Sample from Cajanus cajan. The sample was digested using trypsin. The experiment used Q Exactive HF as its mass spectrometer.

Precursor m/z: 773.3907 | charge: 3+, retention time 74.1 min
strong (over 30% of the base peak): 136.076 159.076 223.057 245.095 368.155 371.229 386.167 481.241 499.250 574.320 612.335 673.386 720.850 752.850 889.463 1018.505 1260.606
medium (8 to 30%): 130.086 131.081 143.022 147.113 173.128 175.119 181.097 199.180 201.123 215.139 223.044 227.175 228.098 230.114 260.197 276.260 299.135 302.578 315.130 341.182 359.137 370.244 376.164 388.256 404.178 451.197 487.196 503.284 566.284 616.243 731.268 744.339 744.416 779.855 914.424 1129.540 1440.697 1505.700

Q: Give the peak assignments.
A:
y1 147.113
y2 260.197
y3 388.256
y4 503.284
y5 574.320
y6 673.386
y8 889.463
y9 1018.505
y11 1260.606
y13 2+ 752.850
b2 159.076
b5 404.178
y1-NH3 130.086
y3-H2O 370.244
y3-NH3 371.229
y10-NH3 1129.540
y13-CH4SO 1440.697
y13-CH4SO 2+ 720.850
y13-NH3 2+ 744.339
y14-NH3 2+ 779.855
b4-H2O 299.135
b5-H2O 386.167
b6-H2O 499.250
b7-H2O 612.335
a2 131.081
int SI-CO 173.128
int II-CO 199.180
int SI 201.123
int II 227.175
int ATG 230.114
int PM(+15.99) 245.095
int ADQ 315.130
int PM(+15.99)N 359.137
int PM(+15.99)NQ 487.196
int PM(+15.99)NQE 616.243
int PM(+15.99)NQED 731.268

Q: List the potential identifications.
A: SATGSIIIAPM(+15.99)NQEDTVADQLK (secure)

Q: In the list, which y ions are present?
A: y1, y2, y3, y4, y5, y6, y8, y9, y11 and y13.